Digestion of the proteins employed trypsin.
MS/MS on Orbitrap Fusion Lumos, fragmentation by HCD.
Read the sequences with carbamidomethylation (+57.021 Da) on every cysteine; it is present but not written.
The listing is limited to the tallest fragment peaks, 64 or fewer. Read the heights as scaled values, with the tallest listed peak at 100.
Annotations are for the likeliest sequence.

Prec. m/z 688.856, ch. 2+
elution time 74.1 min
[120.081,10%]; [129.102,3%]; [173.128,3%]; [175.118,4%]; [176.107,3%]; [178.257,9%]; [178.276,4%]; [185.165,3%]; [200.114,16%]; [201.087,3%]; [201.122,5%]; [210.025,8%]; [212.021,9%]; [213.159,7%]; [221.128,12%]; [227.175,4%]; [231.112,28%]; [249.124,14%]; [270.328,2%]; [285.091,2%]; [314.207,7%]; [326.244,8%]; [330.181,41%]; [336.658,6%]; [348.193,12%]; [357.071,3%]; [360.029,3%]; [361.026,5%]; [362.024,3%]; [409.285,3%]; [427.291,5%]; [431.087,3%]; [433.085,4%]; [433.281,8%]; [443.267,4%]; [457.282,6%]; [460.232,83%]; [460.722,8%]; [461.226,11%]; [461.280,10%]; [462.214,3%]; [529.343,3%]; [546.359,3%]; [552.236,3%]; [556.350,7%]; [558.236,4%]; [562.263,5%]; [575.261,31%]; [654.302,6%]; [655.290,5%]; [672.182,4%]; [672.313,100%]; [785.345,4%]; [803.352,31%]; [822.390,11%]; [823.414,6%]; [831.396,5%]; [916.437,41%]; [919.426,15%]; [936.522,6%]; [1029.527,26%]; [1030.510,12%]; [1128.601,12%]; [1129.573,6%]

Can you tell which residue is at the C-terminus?
Arginine [R].

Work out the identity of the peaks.
F immonium 120.081; internal-TV-CO 173.128; y1+ 175.118; internal-VL-CO 185.165; internal-TV 201.122; internal-VL 213.159; a2+ 221.128; internal-LL 227.175; b2-H2O+ 231.112; b2+ 249.124; internal-TVL 314.207; internal-VLL 326.244; b3-H2O+ 330.181; y6++ 336.658; b3+ 348.193; internal-TVLL 427.291; a4+ 433.281; b4-H2O+ 443.267; internal-VLLM 457.282; y4+ 460.232; b4+ 461.280; b5-H2O+ 556.350; y5-NH3+ 558.236; y5+ 575.261; y6-NH3+ 655.290; y6+ 672.313; y7+ 803.352; y8+ 916.437; y9+ 1029.527; y10+ 1128.601

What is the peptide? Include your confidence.
FTVLLMPN(deam)GPMR
Confidence: high

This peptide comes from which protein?
Proliferation-associated protein 2G4 (Pa2g4, P50580), residues 321 to 332.

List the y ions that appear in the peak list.
y1, y4, y5, y6, y7, y8, y9 and y10.

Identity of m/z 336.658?
m/z 336.658: y6++, the last 6 residues (PNGPMR), charge 2+.